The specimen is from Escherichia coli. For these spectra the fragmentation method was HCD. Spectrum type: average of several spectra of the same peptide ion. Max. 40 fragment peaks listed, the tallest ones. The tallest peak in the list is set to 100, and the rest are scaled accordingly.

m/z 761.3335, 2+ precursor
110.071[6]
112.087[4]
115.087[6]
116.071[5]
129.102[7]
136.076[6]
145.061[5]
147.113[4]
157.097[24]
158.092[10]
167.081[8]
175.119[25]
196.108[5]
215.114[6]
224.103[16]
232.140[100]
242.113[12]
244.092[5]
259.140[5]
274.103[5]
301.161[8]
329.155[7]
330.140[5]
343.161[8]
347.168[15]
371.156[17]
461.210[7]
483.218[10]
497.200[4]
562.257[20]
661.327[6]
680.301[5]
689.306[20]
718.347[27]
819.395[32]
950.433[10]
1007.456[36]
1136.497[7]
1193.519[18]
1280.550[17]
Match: GSPSGEGMTGVTNN[+0.9840]GR
Estimated probability: 99%
Monoisotopic mass: 1520.6525 Da
Annotated peaks: 112.087 imm(R-NH3) | 129.102 GV-CO internal | 145.061 b2 | 157.097 GV internal | 158.092 y1-NH3 | 175.119 y1 | 215.114 y2-NH3 | 224.103 b3-H2O | 232.140 y2 | 242.113 b3 | 244.092 GEG internal | 274.103 SGE internal | 329.155 y3-H2O | 330.140 y3-NH3 | 347.168 y3 | 371.156 PSGE internal | 461.210 y4 | 497.200 b6-H2O | 562.257 y5 | 661.327 y6 | 680.301 y14-H2O++ | 689.306 y14++ | 718.347 y7 | 819.395 y8 | 950.433 y9 | 1007.456 y10 | 1136.497 y11 | 1193.519 y12 | 1280.550 y13